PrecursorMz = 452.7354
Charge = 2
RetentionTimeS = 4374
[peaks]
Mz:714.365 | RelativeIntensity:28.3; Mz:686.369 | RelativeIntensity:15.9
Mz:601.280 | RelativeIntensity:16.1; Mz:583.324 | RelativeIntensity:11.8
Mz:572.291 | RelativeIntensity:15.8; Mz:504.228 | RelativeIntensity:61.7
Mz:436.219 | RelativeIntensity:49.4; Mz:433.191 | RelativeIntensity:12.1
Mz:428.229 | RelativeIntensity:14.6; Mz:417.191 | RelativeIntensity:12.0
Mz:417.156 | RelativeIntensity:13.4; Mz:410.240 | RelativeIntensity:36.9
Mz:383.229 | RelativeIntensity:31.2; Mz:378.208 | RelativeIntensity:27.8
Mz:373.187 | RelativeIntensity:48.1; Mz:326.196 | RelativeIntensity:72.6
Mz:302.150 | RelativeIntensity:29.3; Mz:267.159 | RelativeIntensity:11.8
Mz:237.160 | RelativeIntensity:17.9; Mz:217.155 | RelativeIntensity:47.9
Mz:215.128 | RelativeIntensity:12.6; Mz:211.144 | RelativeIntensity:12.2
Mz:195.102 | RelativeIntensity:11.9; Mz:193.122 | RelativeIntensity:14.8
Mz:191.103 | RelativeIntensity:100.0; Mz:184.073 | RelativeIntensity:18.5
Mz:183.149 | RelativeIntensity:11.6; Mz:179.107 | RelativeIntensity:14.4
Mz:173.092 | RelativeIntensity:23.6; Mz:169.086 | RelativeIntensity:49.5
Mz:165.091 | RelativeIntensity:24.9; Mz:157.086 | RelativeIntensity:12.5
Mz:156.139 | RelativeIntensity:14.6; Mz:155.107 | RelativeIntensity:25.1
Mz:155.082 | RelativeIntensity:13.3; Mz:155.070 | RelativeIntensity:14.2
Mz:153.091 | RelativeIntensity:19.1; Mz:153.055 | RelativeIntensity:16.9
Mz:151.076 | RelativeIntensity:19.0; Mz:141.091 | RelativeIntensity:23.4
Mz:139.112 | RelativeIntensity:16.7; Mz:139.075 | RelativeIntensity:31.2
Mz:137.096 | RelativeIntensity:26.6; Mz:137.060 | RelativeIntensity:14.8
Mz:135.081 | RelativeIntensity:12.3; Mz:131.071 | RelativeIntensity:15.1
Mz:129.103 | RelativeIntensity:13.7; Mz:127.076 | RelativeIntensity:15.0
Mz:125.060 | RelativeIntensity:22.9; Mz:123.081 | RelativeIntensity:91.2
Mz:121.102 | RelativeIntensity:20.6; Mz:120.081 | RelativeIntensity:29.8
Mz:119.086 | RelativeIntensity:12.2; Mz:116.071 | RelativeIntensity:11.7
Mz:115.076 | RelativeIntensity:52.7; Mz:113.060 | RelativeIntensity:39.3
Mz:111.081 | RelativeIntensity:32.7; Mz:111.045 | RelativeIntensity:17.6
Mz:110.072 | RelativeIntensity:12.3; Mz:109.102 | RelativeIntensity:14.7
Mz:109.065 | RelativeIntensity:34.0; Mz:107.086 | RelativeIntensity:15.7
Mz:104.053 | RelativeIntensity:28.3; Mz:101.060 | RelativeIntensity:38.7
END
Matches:
* MPGFAPLTA [95%]
Elemental formula: C42H65N9O11S | Bonds covered: 4 of 8 | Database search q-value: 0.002 | Precursor neutral mass: 903.456 Da | Order taken from the database: M1-F4, T8-A9
Labelled peaks: 104.053: imm(M), 120.081: imm(F), 173.092: y2-H2O, 191.103: y2, 302.150: int(PGF), 373.187: int(PGFA), 383.229: y4-H2O, 433.191: b4, 504.228: b5, 583.324: int(PGFAPL), 601.280: b6, 686.369: a7, 714.365: b7

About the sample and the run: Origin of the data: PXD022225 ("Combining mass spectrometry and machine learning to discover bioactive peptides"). Sample species: Mus musculus. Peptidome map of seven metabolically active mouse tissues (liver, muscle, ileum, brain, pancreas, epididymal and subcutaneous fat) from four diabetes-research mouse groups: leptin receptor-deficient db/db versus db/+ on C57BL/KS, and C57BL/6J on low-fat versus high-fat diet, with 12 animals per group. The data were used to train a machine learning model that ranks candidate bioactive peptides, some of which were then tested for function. The sample: material: brain; strain: C57BL/KS; genotype: Lepr db/+; health: lean control; time: age 15 weeks. The peptides went into the measurement without being digested by a protease. Spectra were acquired by HCD fragmentation.